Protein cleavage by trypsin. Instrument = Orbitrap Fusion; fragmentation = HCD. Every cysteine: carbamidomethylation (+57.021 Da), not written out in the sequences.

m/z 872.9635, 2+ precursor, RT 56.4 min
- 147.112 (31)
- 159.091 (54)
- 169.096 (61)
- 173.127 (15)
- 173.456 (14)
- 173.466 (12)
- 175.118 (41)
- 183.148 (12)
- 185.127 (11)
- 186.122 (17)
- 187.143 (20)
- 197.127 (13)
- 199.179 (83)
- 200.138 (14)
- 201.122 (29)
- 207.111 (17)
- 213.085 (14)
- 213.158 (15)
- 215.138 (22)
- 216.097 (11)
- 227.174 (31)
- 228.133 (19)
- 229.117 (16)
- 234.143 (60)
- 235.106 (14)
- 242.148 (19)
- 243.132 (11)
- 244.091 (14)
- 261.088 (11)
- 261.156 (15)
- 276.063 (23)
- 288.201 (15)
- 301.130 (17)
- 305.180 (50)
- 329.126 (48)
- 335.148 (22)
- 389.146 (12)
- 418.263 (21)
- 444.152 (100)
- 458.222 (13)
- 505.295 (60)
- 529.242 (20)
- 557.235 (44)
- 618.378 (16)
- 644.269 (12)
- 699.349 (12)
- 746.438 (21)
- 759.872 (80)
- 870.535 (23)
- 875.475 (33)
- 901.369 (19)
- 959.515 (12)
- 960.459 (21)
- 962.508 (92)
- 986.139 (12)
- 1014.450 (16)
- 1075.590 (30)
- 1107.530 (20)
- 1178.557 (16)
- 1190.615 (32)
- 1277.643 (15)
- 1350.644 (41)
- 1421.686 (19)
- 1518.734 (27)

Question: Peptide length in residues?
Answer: The peptide has 16 residues.

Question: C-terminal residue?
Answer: That is lysine (K).

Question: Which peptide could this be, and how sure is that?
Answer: LIPACDISEQISLASK
Probability: 0.99
Close rivals: none

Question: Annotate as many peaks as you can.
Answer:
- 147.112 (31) y(1)
- 159.091 (54) ?
- 169.096 (61) int(PA)
- 173.127 (15) int(IS-CO)
- 173.456 (14) ?
- 173.466 (12) ?
- 175.118 (41) ?
- 183.148 (12) ?
- 185.127 (11) int(LA)
- 186.122 (17) ?
- 187.143 (20) ?
- 197.127 (13) ?
- 199.179 (83) a(2)
- 200.138 (14) ?
- 201.122 (29) int(IS)
- 207.111 (17) ?
- 213.085 (14) ?
- 213.158 (15) ?
- 215.138 (22) ?
- 216.097 (11) ?
- 227.174 (31) b(2)
- 228.133 (19) ?
- 229.117 (16) int(DI)
- 234.143 (60) y(2)
- 235.106 (14) ?
- 242.148 (19) int(QI)
- 243.132 (11) ?
- 244.091 (14) ?
- 261.088 (11) ?
- 261.156 (15) ?
- 276.063 (23) int(CD)
- 288.201 (15) ?
- 301.130 (17) ?
- 305.180 (50) y(3)
- 329.126 (48) int(PAC)
- 335.148 (22) ?
- 389.146 (12) int(CDI)
- 418.263 (21) y(4)
- 444.152 (100) int(PACD)
- 458.222 (13) int(ISEQ)
- 505.295 (60) y(5)
- 529.242 (20) ?
- 557.235 (44) int(PACDI)
- 618.378 (16) y(6)
- 644.269 (12) int(PACDIS)
- 699.349 (12) ?
- 746.438 (21) y(7)
- 759.872 (80) y(14)++
- 870.535 (23) ?
- 875.475 (33) y(8)
- 901.369 (19) ?
- 959.515 (12) ?
- 960.459 (21) ?
- 962.508 (92) y(9)
- 986.139 (12) ?
- 1014.450 (16) ?
- 1075.590 (30) y(10)
- 1107.530 (20) ?
- 1178.557 (16) ?
- 1190.615 (32) y(11)
- 1277.643 (15) ?
- 1350.644 (41) y(12)
- 1421.686 (19) y(13)
- 1518.734 (27) y(14)

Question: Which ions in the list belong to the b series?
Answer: b2.